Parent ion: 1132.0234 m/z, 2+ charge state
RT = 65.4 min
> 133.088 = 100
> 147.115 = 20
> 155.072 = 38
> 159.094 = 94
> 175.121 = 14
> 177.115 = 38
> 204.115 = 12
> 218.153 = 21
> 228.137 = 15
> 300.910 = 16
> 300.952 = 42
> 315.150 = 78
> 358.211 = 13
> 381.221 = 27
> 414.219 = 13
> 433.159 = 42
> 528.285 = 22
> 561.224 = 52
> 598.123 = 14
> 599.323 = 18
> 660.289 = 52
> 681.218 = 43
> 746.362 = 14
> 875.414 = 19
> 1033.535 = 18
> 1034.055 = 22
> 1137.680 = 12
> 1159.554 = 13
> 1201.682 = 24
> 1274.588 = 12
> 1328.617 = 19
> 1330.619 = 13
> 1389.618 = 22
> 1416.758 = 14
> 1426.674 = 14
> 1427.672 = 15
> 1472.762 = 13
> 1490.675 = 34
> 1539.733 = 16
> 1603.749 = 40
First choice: DMWQVLTDDGNIEM(+15.99)AFYAK
How sure: near certain
PTMs: oxidation on M14 | Elemental formula: C100H147N23O33S2 | Share of listed intensity explained: 57% | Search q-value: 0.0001
Peak assignments: 147.115 = y(1); 159.094 = immonium W; 218.153 = y(2); 228.137 = QV internal; 315.150 = WQ internal; 381.221 = y(3); 414.219 = WQV internal; 433.159 = b(3); 528.285 = y(4); 561.224 = b(4); 599.323 = y(5); 660.289 = b(5); 746.362 = y(6); 875.414 = y(7); 1159.554 = y(10); 1274.588 = y(11); 1389.618 = y(12); 1426.674 = y(13)-CH4SO; 1427.672 = y(13)-CH4SO+i; 1490.675 = y(13); 1603.749 = y(14)

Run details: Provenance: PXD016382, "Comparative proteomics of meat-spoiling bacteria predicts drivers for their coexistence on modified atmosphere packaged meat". The peptides result from digestion with trypsin. Precursors were fragmented using HCD; instrument: Q Exactive HF-X.